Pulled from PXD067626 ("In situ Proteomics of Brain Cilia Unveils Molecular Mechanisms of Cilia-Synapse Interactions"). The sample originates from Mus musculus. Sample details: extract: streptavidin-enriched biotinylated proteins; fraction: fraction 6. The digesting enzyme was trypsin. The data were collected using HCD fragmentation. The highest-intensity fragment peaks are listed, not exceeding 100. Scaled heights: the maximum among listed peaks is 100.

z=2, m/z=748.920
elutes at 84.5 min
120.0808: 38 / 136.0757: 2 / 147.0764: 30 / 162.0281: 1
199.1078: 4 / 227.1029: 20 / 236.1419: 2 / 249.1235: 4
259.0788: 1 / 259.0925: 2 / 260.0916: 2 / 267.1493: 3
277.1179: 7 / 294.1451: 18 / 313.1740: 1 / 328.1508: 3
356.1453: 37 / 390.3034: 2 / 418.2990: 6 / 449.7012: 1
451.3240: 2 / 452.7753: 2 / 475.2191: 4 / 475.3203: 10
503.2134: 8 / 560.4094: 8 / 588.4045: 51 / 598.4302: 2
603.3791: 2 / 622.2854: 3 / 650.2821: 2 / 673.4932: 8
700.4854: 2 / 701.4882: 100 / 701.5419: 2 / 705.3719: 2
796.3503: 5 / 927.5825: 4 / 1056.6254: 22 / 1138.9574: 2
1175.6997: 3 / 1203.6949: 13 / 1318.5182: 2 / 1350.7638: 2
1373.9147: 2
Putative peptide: (tmtpro)-LGLIPEEFFQ
Confidence in the match: confident
PTMs: a TMTpro tag on the N-terminus
Monoisotopic mass: 1495.8247 Da
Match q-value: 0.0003
Taxon: Mus musculus
Peptide ends: one end was not made by the enzyme
Residues whose order the peaks leave open: P5-E6
Peak identities: y1 (147.0764) | y2 (294.1451) | y6 (796.3503) | b1 (418.2990) | b2 (475.3203) | b3 (588.4045) | b4 (701.4882) | b6 (927.5825) | b7 (1056.6254) | b8 (1203.6949) | b9 (1350.7638) | y2-NH3 (277.1179) | a1 (390.3034) | a3 (560.4094) | a4 (673.4932) | a8 (1175.6997) | int(PE-CO) (199.1078) | int(PE) (227.1029) | int(EE) (259.0925) | int(PEE) (356.1453) | int(PEEF) (503.2134) | int(PEEFF) (650.2821) | immonium F (120.0808)